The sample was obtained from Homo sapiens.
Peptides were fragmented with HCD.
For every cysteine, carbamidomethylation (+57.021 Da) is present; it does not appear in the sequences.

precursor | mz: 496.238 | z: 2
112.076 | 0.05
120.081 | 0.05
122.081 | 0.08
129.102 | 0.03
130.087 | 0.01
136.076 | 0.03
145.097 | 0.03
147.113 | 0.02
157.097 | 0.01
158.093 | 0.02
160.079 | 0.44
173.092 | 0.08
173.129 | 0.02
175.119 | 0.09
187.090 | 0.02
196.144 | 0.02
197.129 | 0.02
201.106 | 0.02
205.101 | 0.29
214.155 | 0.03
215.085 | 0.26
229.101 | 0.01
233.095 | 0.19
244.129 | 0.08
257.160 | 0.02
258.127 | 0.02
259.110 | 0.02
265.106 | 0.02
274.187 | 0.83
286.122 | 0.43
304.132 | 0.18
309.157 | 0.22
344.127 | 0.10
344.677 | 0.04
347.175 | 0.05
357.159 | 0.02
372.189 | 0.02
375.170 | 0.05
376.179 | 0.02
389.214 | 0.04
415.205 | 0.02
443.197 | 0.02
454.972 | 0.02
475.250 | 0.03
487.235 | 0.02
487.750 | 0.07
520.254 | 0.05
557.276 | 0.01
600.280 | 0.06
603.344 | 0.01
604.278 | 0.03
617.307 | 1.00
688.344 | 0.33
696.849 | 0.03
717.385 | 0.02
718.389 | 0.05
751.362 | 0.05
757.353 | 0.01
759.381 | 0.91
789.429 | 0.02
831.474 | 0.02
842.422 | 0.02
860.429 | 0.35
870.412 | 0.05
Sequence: MTAAPMDVR (confidence 99%)
Formula: C40H70N12O13S2
Bonds covered: 8 of 8
Protein match: Replication protein A 32 kDa subunit (RPA2, P15927)
Residues: 97-105
Explained peaks: 145.097 -> internal TA-CO; 158.093 -> y1-NH3; 173.092 -> internal TA; 175.119 -> y1; 201.106 -> internal PM-CO; 205.101 -> a2; 215.085 -> b2-H2O; 229.101 -> internal PM; 233.095 -> b2; 244.129 -> internal TAA; 257.160 -> y2-NH3; 274.187 -> y2; 286.122 -> b3-H2O; 304.132 -> b3; 309.157 -> y5++; 344.127 -> internal PMD; 344.677 -> y6++; 347.175 -> a4; 357.159 -> b4-H2O; 372.189 -> y3-NH3; 375.170 -> b4; 389.214 -> y3; 443.197 -> internal PMDV; 487.235 -> precursor-H2O++; 520.254 -> y4; 600.280 -> y5-NH3; 617.307 -> y5; 688.344 -> y6; 759.381 -> y7; 842.422 -> y8-H2O; 860.429 -> y8